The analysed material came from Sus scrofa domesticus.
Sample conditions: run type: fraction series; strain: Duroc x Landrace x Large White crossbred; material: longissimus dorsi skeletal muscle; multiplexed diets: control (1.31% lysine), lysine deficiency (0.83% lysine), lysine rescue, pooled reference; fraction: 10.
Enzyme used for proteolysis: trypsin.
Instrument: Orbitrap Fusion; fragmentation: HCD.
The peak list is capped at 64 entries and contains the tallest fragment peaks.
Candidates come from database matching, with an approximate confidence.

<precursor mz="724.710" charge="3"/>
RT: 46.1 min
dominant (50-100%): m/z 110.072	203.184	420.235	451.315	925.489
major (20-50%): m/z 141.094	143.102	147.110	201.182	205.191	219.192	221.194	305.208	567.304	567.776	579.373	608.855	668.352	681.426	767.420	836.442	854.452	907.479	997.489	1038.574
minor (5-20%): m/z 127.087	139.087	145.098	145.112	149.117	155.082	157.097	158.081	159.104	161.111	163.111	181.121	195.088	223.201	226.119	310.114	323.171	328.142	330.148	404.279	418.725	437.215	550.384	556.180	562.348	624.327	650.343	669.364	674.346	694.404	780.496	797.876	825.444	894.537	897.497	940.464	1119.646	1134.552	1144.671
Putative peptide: [+304.2054]-DFTVSALHGDMDQK[+304.2054] (confidence 99%)
Calculated monoisotopic mass: 2171.1142 Da | Bond coverage: 13 of 13 | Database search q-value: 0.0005 | Neutral mass: 2171.108 Da
Assignments:
m/z 451.315: y1
m/z 579.373: y2
m/z 694.404: y3
m/z 825.444: y4
m/z 940.464: y5
m/z 997.489: y6
m/z 1134.552: y7
m/z 567.776: y7++
m/z 624.327: y8++
m/z 420.235: b1
m/z 567.304: b2
m/z 668.352: b3
m/z 767.420: b4
m/z 854.452: b5
m/z 925.489: b6
m/z 1038.574: b7
m/z 674.346: b10++
m/z 562.348: y2-NH3
m/z 650.343: b3-H2O
m/z 836.442: b5-H2O
m/z 907.479: b6-H2O
m/z 897.497: a6
m/z 195.088: int(HG)
m/z 310.114: int(HGD)
m/z 110.072: imm H